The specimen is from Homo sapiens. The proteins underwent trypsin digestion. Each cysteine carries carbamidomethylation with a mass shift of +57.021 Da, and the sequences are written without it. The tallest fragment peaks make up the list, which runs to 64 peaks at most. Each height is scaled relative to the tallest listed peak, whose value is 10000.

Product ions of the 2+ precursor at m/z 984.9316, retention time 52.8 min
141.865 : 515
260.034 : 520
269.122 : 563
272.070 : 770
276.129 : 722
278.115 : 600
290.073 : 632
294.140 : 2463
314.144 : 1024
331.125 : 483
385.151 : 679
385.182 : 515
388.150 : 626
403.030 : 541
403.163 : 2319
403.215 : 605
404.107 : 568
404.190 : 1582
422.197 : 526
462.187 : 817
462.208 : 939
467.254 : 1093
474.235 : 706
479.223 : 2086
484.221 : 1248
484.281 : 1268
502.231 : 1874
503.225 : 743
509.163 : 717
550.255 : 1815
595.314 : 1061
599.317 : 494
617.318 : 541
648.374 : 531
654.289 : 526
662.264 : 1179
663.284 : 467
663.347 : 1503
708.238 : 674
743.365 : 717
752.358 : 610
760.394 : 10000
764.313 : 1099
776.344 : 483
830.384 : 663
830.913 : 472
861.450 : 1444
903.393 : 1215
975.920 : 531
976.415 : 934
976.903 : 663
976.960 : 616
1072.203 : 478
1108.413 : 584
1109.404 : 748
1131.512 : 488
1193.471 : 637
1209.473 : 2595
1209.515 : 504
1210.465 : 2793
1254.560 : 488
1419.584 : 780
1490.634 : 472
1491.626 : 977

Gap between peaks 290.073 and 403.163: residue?
The gap is 113.090, which matches leucine or isoleucine (L/I), residue mass 113.084.

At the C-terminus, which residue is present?
F, phenylalanine.

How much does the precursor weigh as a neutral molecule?
1967.849 Da, calculated as (m/z − 1.00728) × 2.

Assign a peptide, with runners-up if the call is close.
ECLVCTGCQTPLAGQQF
Certainty: very high, 99%

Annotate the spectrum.
* 294.140 = y2
* 422.197 = y3
* 479.223 = y4
* 550.255 = y5
* 663.347 = y6
* 760.394 = y7
* 861.450 = y8
* 290.073 = b2
* 403.163 = b3
* 502.231 = b4
* 662.264 = b5
* 1108.413 = b9
* 1209.473 = b10
* 1419.584 = b12
* 1490.634 = b13
* 404.190 = y3-H2O
* 462.187 = y4-NH3
* 743.365 = y7-NH3
* 1131.512 = y10-H2O
* 272.070 = b2-H2O
* 385.151 = b3-H2O
* 484.221 = b4-H2O
* 474.235 = a4
* 975.920 = precursor-H2O++
* 976.415 = precursor-NH3++
* 314.144 = internal-GQQ
* 385.182 = internal-AGQQ
* 595.314 = internal-PLAGQQ

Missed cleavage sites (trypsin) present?
No site was missed.

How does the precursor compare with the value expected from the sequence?
Using the theoretical m/z of 984.9343, one obtains an error of -2.7 ppm.